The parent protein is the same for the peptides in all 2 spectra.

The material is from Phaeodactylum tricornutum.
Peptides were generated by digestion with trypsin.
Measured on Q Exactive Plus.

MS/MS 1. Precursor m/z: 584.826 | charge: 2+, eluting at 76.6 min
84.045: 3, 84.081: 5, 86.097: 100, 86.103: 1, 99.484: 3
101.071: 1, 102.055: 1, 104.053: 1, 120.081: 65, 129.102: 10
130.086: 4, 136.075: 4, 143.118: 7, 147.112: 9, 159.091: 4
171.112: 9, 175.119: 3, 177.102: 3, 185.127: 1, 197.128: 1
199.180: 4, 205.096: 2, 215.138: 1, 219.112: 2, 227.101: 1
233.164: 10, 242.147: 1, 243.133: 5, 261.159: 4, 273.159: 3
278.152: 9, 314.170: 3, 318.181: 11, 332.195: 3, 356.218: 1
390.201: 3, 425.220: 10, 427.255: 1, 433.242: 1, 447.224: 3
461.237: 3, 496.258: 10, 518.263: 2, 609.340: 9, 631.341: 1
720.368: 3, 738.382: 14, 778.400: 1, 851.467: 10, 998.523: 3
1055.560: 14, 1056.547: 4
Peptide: IGFLELAFMK (prob. 99%)
Peak assignments:
84.045,immonium E-H2O
84.081,immonium K-NH3
86.097,immonium L/I
102.055,immonium E
104.053,immonium M
120.081,immonium F
129.102,y1-H2O
130.086,y1-NH3
143.118,a2
147.112,y1
171.112,b2
177.102,internal GF-CO
185.127,internal LA
205.096,internal GF
215.138,internal LE-CO
219.112,internal AF
233.164,internal FL-CO
243.133,internal LE
261.159,internal FL
278.152,y2
314.170,internal ELA
318.181,b3
332.195,internal LAF
356.218,internal LEL
390.201,internal FLE
425.220,y3
427.255,internal LELA
447.224,internal GFLE
461.237,internal ELAF
496.258,y4
609.340,y5
720.368,y6-H2O
738.382,y6
851.467,y7
1055.560,y9

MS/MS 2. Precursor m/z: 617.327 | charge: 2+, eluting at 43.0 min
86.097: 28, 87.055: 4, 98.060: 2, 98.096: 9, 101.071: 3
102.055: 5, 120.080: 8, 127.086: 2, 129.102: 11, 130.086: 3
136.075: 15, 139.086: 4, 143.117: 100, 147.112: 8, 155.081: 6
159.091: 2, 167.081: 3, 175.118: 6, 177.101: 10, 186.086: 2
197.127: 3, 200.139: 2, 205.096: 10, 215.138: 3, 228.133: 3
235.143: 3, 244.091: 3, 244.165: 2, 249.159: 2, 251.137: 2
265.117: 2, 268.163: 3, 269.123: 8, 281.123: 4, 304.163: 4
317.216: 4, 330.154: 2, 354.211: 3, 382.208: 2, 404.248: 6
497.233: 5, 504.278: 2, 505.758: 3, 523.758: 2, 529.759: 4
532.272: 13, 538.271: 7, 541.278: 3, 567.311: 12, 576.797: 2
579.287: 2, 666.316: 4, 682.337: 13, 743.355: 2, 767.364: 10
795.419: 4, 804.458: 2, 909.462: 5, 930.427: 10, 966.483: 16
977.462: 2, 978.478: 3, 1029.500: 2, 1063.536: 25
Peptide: [+57.0215]-LPGNIDYSGLK (prob. 85%)
Peak assignments:
86.097,immonium L/I
87.055,immonium N
127.086,internal PG-CO
129.102,y1-H2O
130.086,y1-NH3
136.075,immonium Y
143.117,a1
147.112,y1
155.081,internal PG
200.139,internal NI-CO
228.133,internal NI
268.163,b2
269.123,internal PGN
317.216,y3
382.208,internal PGNI
404.248,y4
497.233,internal PGNID
523.758,y10-NH3²⁺
532.272,y10²⁺
567.311,y5
682.337,y6
795.419,y7
909.462,y8
966.483,y9
1063.536,y10

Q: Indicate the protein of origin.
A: Protein fucoxanthin chlorophyll a/c protein (PTTT1_LOCUS50574, A0A8J9X892).

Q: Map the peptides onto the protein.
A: LPGNIDYSGLK (91-101), IGFLELAFMK (127-136).

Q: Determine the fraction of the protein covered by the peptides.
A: The coverage comes to 21 of 200 residues, or 10%.